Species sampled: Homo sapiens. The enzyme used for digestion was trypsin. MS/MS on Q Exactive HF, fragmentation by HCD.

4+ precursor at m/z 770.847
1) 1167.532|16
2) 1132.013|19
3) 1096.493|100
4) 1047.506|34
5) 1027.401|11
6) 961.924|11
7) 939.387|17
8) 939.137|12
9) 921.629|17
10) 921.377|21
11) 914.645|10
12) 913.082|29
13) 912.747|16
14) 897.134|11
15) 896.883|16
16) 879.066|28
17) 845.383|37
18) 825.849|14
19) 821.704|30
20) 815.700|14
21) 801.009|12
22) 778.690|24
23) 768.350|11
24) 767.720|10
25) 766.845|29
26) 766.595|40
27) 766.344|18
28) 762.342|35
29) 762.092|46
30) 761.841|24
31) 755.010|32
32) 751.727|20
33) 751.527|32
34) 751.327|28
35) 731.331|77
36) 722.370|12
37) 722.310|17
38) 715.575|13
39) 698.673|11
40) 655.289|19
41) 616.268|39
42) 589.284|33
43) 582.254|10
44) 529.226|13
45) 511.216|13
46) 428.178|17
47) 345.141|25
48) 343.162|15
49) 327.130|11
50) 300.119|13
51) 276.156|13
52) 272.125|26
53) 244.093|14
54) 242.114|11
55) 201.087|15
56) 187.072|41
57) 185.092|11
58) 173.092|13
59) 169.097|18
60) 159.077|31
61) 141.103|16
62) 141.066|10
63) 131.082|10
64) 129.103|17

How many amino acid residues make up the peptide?
Length: 31 residues.

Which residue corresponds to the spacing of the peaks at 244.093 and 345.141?
Peak-to-peak difference 101.048; matches threonine (T), residue mass 101.048.

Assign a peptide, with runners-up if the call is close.
GEGTTTAEAAPATGSKPDEPGKAGET[+79.9663]PSEEK 98%

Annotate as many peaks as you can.
129.103  y1-H2O
141.103  internal-AP-CO
159.077  a2
169.097  internal-AP
173.092  internal-TA
185.092  internal-PS
187.072  b2
201.087  internal-AE
244.093  b3
272.125  internal-AEA
276.156  y2
327.130  b4-H2O
343.162  internal-AEAA
345.141  b4
428.178  b5-H2O
529.226  b6-H2O
589.284  y5
655.289  y12^2+
731.331  y21^3+
755.010  y22^3+
766.344  prec-H2O^4+
766.595  prec-NH3^4+
766.845  prec-NH3^4+ 13C
778.690  y23^3+
821.704  y24^3+
825.849  y15^2+
845.383  y25^3+
879.066  y26^3+
912.747  y27^3+
913.082  y27^3+ 13C
961.924  y18^2+
1027.401  y9
1047.506  y21-H3PO4^2+
1096.493  y21^2+
1132.013  y22^2+
1167.532  y23^2+

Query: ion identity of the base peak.
At m/z 1096.493 the ion is y21^2+, which denotes the last 21 residues (PATGSKPDEPGKAGETPSEEK), charge 2+.

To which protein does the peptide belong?
Neuromodulin (GAP43, P17677), residues 82 to 112.

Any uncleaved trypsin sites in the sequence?
Yes, 1; the enzyme did not cut after K22.

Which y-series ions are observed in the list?
y2, y5, y9, y12, y15, y18, y21, y22, y23, y24, y25, y26 and y27.